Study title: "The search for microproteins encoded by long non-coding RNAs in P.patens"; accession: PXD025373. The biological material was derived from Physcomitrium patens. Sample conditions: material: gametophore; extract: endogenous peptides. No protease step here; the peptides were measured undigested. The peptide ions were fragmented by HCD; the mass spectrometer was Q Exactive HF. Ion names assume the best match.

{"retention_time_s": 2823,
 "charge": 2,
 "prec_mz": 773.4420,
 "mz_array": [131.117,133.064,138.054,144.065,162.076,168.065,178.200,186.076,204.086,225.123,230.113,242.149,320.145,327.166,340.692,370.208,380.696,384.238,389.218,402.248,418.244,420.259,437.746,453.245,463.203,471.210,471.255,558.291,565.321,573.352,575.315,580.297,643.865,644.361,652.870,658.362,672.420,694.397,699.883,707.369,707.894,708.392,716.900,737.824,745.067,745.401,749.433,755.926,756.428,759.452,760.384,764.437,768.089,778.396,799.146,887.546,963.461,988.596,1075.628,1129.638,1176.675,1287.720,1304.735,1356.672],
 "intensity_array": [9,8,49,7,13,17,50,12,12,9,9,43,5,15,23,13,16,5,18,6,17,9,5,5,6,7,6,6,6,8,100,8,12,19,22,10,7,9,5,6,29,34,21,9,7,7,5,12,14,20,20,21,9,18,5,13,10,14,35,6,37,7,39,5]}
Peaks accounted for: {"y4": 573.35, "y5 +V": 672.42, "y6 +S": 759.45, "y7 +K": 887.55, "y8 +T": 988.60, "y9 +S": 1075.63, "y10 +T": 1176.68, "y11 +Q": 1304.74, "y11++": 652.87, "y12++ +Q": 716.90, "b2 +LQ": 242.15, "b3 +Q": 370.21, "b4 +T": 471.26, "b5 +S": 558.29, "b10": 1129.64, "b10++": 565.32, "b11++ +W": 658.36, "b12++ +V": 707.89, "y11-H2O++": 643.87, "y11-NH3++": 644.36, "y12-NH3++": 708.39, "b2-NH3": 225.12, "b4-H2O": 453.25, "parent-H2O++": 764.44, "int. QT": 230.11}
Peptide candidates:
1. LQQTSTKSVRWVL | 99%
Modifications: none; Elemental formula: C69H116N20O20; Mass error: +1.3 ppm; Matched intensity: 44%; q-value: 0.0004; Neutral mass: 1544.869 Da; Stretches of unproven order: none